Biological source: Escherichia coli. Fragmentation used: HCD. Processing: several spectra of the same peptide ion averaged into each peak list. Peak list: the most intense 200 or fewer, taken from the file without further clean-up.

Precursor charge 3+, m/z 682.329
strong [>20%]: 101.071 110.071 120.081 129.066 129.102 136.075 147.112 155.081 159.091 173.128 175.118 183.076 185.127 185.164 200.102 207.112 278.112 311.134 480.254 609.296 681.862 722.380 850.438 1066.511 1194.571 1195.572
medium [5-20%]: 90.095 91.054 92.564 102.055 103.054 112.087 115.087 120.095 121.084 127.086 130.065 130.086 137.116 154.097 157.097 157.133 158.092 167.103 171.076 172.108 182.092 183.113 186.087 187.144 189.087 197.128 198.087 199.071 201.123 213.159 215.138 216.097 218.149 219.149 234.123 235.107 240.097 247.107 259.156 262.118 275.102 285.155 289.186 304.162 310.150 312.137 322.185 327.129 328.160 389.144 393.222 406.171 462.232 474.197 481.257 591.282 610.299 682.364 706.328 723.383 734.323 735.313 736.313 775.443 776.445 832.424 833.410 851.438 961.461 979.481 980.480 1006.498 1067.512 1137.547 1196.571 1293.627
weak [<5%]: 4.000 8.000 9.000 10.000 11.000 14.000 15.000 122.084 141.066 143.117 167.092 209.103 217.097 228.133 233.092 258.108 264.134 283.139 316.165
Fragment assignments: y1 (185.13); y2 (322.19); y3 (393.22); y4 (480.25); y5 (609.30); y6 (722.38); y7 (850.44); y10 (1137.55); y11 (1194.57); y12 (1293.63); b2 (200.10); b3 (328.16); y5-H2O (591.28); y7-H2O (832.42); b2-H2O (182.09); b2-NH3 (183.08); b3-H2O (310.15); b3-NH3 (311.13); b4-NH3 (474.20); b6-H2O (734.32); b6-NH3 (735.31); a1 (101.07); a2 (172.11); int(GA) (129.07); int(VG-CO) (129.10); int(VG) (157.10); int(GAS-H2O) (198.09); int(AH) (209.10); int(GAS) (216.10); int(VGA) (228.13); int(NF-CO) (234.12); int(EQ-H2O) (240.10); int(EQ) (258.11); int(NF) (262.12); int(YN) (278.11); int(FVG) (304.16); int(QYN) (406.17); imm E (102.06); imm H (110.07); imm F (120.08); imm Y (136.08); imm F isotope (121.08); b3-NH3 isotope (312.14); y4 isotope (481.26); y5 isotope (610.30); y6 isotope (723.38); b6-NH3 isotope (736.31); y7 isotope (851.44); y11 isotope (1195.57); y11 2nd isotope (1196.57)
Best match: QAQYNFVGASEQLESAHR(+10.01) (prob. 99%)
Share of listed intensity explained: 58% | Protein's organism: Escherichia coli | Stretches of unproven order: Q1-A2, Y4-F6, A9-E11